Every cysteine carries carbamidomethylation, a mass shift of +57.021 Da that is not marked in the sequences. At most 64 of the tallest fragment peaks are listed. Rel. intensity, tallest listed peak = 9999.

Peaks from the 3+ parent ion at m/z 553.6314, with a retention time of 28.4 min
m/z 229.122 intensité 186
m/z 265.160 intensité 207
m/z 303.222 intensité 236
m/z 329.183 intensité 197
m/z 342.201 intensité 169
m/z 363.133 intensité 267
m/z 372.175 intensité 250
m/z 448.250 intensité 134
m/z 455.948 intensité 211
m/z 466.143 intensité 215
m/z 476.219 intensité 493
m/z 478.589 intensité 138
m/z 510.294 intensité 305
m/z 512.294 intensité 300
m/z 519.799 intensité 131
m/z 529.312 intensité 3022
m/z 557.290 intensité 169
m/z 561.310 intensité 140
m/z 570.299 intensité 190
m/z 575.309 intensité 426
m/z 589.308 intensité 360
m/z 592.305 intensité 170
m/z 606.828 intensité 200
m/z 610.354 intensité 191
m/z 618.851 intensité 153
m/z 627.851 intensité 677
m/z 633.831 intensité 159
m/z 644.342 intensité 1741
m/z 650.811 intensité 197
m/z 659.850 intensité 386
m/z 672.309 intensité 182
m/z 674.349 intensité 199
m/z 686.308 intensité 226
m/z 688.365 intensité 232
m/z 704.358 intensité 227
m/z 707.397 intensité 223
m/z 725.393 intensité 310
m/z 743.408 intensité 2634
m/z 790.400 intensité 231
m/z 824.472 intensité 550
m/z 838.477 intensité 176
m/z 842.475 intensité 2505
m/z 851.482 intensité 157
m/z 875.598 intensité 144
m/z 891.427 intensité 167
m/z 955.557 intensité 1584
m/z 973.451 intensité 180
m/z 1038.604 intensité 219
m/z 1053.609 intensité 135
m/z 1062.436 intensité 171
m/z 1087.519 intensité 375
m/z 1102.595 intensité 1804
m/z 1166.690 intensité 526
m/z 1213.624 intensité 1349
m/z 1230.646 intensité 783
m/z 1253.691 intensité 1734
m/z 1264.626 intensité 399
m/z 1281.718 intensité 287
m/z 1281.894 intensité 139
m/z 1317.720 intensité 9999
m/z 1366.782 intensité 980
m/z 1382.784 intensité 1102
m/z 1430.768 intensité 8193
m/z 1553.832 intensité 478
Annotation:
| m/z | ion |
|---|---|
| 529.312 | y4 |
| 265.160 | y4^2+ |
| 644.342 | y5 +D |
| 743.408 | y6 +V |
| 842.475 | y7 +V |
| 955.557 | y8 +L |
| 1102.595 | y9 +M(+15.99) |
| 1230.646 | y10 +Q |
| 1430.768 | y12 +IS |
| 229.122 | b2 +DL |
| 342.201 | b3 +I |
| 557.290 | b5 +SQ |
| 725.393 | y6-18 |
| 824.472 | y7-18 |
| 1213.624 | y10-17 |
| 606.828 | y10-18^2+ |
| 1253.691 | y11-64 |
| 686.308 | b6-18 |
| 329.183 | internal ISQ |
| 363.133 | internal SQM(+15.99) |
| 476.219 | internal ISQM(+15.99) |
Matches: {"DLISQM(+15.99)LVVDPEKR": "99%"}
Chemical formula: C71H123N19O24S; Monoisotopic mass: 1657.8709 Da; Precursor mass error: +0.9 ppm; Bond coverage: 9 of 13; Observed mass: 1657.872 Da; Order not fixed by the main ion series: D1-L2, P11-R14

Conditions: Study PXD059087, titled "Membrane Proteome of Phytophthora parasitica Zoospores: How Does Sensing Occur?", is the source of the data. The sample derives from Phytophthora nicotianae. The sample: material: zoospore flagella membrane fraction; time: zoospore stage; medium: V8 liquid medium, then 2% water agar for 7 days, zoospores released in water; extract: membrane-enriched (Mem-PER), SDS-PAGE gel band in-gel tryptic digest. The enzyme used for digestion was trypsin. Instrument for these spectra: timsTOF Pro.